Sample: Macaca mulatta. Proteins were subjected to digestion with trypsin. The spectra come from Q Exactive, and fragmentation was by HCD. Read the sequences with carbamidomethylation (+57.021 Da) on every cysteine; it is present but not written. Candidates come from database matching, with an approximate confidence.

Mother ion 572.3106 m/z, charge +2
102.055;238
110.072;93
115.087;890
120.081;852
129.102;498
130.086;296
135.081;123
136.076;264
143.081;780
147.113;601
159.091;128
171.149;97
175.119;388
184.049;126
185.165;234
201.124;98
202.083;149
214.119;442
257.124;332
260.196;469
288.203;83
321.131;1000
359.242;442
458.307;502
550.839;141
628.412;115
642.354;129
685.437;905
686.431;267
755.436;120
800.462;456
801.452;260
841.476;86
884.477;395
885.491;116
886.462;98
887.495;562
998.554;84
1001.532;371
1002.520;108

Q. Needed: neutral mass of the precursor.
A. The calculation (m/z − 1.00728) × 2 returns 1142.607 Da.

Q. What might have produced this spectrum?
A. [Carbamyl]-VNSDGGLVALR
ID confidence: 0.90
Also possible: none

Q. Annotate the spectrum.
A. 175.12 is y1, 288.20 is y2, 359.24 is y3, 458.31 is y4, 628.41 is y6, 685.44 is y7, 800.46 is y8, 887.50 is y9, 1001.53 is y10, 143.08 is b1, 257.12 is b2, 115.09 is a1, 202.08 is NS internal

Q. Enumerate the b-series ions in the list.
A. b1 and b2.

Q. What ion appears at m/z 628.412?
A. That's y6 at m/z 628.412, in other words the last 6 residues (GLVALR), charge 1+.